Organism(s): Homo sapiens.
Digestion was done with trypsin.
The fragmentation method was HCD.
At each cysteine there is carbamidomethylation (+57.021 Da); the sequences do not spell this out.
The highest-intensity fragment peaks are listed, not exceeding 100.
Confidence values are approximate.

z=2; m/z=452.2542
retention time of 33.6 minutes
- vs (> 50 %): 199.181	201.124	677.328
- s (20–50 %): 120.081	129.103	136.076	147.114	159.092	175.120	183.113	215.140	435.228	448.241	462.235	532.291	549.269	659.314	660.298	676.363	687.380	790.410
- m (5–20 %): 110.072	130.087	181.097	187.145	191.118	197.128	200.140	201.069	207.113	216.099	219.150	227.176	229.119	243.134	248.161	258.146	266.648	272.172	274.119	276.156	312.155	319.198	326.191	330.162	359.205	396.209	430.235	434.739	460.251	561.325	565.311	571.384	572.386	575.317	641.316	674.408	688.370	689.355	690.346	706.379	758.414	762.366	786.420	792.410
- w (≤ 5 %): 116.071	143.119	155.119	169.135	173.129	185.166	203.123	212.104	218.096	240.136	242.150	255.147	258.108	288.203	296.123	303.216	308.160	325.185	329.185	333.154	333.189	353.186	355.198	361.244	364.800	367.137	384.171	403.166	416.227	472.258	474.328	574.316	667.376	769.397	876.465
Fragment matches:
m/z 147.11: y1 +K
m/z 276.16: y2 +E
m/z 462.24: y3 +W
m/z 549.27: y4 +S
m/z 677.33: y5 +Q
m/z 790.41: y6 +I
m/z 227.18: b2 +II
m/z 129.10: y1-H2O
m/z 130.09: y1-NH3
m/z 258.15: y2-H2O
m/z 659.31: y5-H2O
m/z 660.30: y5-NH3
m/z 330.16: y5-H2O^2
m/z 199.18: a2
m/z 329.19: internal IQS
m/z 159.09: imm W
Putative peptide: IIQSWEK (near certain)
Precursor mass error: +8.5 ppm
Matched intensity: 37%
Bond coverage: 6 of 6
Precursor neutral mass: 902.494 Da